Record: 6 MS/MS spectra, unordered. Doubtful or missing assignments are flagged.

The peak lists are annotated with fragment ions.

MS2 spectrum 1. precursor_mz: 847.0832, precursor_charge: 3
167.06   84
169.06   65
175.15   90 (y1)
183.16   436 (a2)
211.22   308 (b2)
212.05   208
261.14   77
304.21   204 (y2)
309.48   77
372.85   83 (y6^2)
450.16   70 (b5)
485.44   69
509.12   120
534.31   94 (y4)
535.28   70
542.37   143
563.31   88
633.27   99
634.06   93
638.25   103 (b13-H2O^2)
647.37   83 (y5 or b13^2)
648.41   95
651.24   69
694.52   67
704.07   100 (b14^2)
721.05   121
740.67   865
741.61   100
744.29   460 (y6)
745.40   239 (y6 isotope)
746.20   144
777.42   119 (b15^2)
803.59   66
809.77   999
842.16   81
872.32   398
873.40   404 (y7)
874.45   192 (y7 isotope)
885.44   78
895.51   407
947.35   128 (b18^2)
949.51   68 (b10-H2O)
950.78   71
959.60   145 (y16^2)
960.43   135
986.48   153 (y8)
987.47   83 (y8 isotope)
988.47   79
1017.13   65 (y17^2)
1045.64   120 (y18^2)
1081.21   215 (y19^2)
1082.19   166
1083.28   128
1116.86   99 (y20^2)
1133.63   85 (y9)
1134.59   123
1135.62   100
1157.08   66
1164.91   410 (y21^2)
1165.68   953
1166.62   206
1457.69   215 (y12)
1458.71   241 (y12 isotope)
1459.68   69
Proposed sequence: LPPAAGDEPPDPNLFIEPITEER with a sodium ion in place of a proton (+21.982 Da) (unlocalised)
Match confidence: 90%

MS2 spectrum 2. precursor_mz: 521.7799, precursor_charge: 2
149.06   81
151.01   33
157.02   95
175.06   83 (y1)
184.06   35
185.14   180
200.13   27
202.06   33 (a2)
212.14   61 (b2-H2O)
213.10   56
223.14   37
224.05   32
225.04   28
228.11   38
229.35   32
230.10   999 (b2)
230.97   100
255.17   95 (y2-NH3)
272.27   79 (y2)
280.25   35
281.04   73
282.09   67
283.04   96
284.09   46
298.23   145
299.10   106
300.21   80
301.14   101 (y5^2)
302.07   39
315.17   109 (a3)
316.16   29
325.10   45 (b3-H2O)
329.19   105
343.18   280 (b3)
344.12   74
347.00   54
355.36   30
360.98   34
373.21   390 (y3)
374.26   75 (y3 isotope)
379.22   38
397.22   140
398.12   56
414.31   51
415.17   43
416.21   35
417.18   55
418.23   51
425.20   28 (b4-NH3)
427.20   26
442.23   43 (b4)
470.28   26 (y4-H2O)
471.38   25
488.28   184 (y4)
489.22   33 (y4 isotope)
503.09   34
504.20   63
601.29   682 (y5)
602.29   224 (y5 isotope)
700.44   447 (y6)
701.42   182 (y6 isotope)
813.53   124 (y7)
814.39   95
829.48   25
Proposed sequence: N(deam)NLVIDTPR
Match confidence: 80%
Next best: NN(deam)LVIDTPR (confidence 20%)

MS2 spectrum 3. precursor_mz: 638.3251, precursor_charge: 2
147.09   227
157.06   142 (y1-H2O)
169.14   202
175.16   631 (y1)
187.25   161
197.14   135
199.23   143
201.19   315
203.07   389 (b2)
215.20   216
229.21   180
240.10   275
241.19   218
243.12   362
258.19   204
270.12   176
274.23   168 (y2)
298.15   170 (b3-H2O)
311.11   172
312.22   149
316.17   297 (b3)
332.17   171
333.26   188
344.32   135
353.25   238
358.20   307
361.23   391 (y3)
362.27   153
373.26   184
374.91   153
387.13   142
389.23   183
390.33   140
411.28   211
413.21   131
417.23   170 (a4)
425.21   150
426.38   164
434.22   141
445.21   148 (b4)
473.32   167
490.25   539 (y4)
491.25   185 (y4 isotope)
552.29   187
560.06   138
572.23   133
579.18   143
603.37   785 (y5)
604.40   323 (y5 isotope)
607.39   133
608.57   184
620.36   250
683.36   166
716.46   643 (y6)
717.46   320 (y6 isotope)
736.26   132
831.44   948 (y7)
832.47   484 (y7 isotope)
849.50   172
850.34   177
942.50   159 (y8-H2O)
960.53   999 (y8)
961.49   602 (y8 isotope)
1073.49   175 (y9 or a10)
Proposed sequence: SDIQ(deam)DLLESVR
Match confidence: 99%
Elemental formula: C53H90N14O22 | Bonds covered: 9 of 10

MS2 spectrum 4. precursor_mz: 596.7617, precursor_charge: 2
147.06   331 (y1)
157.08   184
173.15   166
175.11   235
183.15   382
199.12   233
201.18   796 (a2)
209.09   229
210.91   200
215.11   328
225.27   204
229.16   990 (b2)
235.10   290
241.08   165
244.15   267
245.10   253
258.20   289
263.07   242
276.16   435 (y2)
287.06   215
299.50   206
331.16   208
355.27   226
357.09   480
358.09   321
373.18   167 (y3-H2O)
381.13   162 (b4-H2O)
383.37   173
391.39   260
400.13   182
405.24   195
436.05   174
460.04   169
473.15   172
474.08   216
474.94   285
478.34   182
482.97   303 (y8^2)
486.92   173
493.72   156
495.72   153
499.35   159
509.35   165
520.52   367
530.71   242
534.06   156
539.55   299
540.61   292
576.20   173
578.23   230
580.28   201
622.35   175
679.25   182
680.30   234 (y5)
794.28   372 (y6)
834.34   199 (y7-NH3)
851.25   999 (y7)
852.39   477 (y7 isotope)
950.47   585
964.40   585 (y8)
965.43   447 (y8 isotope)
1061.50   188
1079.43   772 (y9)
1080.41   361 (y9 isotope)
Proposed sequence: IDLGNC(cam)Q(deam)DEK
Match confidence: 90%
Next best: IDLGN(deam)C(cam)QDEK (confidence 10%)
Elemental formula: C47H77N13O21S | Bonds covered: 7 of 9

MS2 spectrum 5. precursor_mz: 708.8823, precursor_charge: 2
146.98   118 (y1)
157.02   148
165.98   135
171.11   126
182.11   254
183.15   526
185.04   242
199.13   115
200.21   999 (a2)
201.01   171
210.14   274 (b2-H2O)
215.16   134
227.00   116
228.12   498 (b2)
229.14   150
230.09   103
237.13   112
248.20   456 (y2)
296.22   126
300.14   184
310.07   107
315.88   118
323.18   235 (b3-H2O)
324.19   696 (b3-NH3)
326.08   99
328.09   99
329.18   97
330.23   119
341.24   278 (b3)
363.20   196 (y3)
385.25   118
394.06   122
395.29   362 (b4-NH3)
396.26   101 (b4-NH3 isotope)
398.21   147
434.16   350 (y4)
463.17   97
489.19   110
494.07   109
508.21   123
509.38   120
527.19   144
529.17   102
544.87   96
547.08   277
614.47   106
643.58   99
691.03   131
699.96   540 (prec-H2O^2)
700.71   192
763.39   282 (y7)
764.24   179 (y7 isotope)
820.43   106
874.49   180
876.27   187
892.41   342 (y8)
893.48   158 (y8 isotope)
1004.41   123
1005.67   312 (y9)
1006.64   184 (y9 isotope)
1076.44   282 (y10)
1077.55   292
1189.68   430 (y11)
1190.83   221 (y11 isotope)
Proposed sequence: QVLALQ(deam)SQ(deam)LADTK
Match confidence: 98%
Elemental formula: C61H105N15O23 | Bonds covered: 9 of 12

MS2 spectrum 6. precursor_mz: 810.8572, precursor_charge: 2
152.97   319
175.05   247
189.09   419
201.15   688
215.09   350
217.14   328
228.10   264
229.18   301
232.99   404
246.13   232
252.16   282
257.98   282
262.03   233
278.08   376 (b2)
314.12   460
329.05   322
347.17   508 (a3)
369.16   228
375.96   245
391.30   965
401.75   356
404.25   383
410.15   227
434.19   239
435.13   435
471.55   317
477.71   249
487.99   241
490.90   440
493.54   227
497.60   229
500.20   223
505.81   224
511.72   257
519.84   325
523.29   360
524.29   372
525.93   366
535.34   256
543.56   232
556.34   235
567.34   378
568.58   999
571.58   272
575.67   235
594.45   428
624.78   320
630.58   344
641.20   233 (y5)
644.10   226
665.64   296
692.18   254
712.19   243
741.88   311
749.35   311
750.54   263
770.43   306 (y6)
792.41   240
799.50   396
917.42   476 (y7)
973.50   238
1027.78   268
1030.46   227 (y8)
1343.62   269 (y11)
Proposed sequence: YNPDTLFQ(deam)DESYK
Match confidence: 85%
Elemental formula: C73H101N15O27 | Bonds covered: 5 of 12

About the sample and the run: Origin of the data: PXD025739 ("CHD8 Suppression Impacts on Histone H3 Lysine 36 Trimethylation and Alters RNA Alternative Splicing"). Species: Homo sapiens. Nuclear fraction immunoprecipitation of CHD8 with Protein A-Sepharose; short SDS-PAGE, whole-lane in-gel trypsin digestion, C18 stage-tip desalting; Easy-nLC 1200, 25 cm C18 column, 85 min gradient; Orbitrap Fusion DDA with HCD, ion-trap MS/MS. Sample details: strain: iPSC-derived neural progenitor line GM8330-8; material: nuclear fraction; treatment: CHD8 immunoprecipitation (antibody NB100-60418, C-terminal); extract: co-immunoprecipitate, in-gel trypsin digest. Digestion was done with trypsin. These are HCD spectra acquired on Orbitrap Fusion. Fragment m/z values are accurate only to about 0.5.